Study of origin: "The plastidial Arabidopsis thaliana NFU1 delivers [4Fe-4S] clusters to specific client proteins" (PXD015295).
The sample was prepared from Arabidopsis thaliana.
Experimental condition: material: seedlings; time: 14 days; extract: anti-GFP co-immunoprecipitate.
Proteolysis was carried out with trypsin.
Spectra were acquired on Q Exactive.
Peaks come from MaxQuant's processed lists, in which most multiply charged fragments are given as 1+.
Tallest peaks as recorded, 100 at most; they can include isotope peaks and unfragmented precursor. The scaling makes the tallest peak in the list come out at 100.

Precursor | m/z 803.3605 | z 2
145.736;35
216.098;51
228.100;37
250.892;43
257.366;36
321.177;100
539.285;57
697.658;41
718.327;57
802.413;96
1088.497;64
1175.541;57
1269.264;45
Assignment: ASSQGSGNSGYAAFSSK
Certainty: fairly high
PTMs: none; Calculated mass: 1604.7067 Da; Matched intensity: 51%; Cleavages seen: 4 of 16; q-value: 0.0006; Precursor neutral mass: 1604.706 Da
Ion assignments: 216.098 int SQ; 228.100 b3-H2O+; 321.177 y3+; 539.285 y5+; 1088.497 y11+; 1175.541 y12+